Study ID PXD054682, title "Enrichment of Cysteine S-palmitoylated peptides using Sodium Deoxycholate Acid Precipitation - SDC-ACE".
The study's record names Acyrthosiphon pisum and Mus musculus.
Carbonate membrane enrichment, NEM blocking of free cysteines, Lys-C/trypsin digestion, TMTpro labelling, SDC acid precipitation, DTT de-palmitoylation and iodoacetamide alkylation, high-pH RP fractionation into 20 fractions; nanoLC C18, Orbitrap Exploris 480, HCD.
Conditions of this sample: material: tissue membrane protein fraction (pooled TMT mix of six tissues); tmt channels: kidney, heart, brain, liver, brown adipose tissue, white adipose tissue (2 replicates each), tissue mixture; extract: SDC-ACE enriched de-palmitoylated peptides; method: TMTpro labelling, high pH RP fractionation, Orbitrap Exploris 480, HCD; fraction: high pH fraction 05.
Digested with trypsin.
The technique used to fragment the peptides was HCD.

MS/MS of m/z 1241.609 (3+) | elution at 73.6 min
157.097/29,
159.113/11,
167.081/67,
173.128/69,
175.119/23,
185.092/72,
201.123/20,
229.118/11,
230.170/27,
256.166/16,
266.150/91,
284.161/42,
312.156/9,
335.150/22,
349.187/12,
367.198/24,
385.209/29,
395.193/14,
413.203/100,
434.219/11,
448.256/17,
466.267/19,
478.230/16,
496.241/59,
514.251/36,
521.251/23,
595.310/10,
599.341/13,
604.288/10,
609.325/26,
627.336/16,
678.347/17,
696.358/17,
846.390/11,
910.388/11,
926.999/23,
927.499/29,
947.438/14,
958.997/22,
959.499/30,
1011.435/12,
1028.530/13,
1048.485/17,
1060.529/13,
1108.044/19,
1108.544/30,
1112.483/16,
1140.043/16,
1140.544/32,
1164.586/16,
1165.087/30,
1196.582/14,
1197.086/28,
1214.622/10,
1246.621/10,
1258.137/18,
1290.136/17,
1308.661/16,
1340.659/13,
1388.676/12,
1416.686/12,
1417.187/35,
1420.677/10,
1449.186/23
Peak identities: a2 173.128; y1 175.119; b2 201.123; internal PSV-H2O 266.150; internal PSV 284.161; y2 335.150; b4-H2O 367.198; b4 385.209; internal PSVE 413.203; y3 434.219; b5-H2O 466.267; internal PSVET 514.251; y4 521.251; b6-H2O 595.310; y10-H2O++ 604.288; internal PSVETL 627.336; b7-H2O 696.358; y7-CH4SO 846.390; y7 910.388; y14-CH4SO++ 926.999; y14-CH4SO++ iso1 927.499; y8-CH4SO 947.438; y14++ 958.997; y14++ iso1 959.499; y8 1011.435; y9-CH4SO 1048.485; y17-CH4SO++ 1108.044; y17-CH4SO++ iso1 1108.544; y9 1112.483; y17++ 1140.043; y17++ iso1 1140.544; y18-CH4SO++ 1164.586; y18-CH4SO++ iso1 1165.087; y18++ 1196.582; y18++ iso1 1197.086; y13-CH4SO 1420.677
ID: SLPSVETLGC[+57.0215]TSVIC[+57.0215]SDK[+304.2071]TGTLTTNQM[+15.9949]SVC[+57.0215]R [good]
Mods: carbamidomethylation on C10, carbamidomethylation on C15, a TMTpro tag on K18, oxidation on M27 and carbamidomethylation on C30
Formula: C145[13C]7H261N41[15N]2O56S4
Theoretical neutral mass: 3721.7956 Da
Matched intensity: 61%
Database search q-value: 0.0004
Neutral mass: 3721.805 Da
Residues whose order the peaks leave open: S1-L2, P3-S4, V5-V13, C15-D17, K18-L22, N25-M27